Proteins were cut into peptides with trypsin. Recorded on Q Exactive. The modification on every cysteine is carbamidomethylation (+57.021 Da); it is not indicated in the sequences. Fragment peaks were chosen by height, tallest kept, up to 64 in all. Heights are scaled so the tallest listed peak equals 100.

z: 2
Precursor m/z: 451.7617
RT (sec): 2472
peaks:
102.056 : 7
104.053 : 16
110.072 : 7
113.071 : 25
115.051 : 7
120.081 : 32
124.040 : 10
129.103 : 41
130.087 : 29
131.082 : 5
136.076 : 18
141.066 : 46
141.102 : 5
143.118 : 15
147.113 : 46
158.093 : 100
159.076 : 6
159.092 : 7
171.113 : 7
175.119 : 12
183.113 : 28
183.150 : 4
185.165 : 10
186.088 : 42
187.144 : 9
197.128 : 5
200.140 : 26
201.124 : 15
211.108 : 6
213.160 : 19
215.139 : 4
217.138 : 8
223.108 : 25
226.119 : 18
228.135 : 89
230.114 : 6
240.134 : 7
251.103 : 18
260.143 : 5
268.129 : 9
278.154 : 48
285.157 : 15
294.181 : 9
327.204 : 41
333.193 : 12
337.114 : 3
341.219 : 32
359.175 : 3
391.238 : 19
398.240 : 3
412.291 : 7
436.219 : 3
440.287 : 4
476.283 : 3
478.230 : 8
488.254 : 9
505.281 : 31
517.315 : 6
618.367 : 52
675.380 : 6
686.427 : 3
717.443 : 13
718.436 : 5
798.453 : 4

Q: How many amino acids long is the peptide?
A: 8 residues.

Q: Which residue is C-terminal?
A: K, lysine.

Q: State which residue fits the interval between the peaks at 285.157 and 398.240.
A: The peaks are 113.083 apart, matching leucine or isoleucine (L/I) with residue mass 113.084.

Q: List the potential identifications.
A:
#1 NAVLNIMK, 0.99

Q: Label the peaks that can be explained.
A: 104.053 = imm M | 129.103 = y1-H2O | 130.087 = y1-NH3 | 147.113 = y1 | 158.093 = a2 | 186.088 = b2 | 260.143 = y2-H2O | 268.129 = b3-NH3 | 278.154 = y2 | 285.157 = b3 | 327.204 = VLN internal | 341.219 = LNI internal | 359.175 = NIM internal | 391.238 = y3 | 398.240 = b4 | 440.287 = VLNI internal | 488.254 = y4-NH3 | 505.281 = y4 | 618.367 = y5

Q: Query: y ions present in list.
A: y1, y2, y3, y4 and y5.

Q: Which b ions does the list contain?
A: b2, b3 and b4.

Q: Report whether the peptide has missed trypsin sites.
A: No missed sites.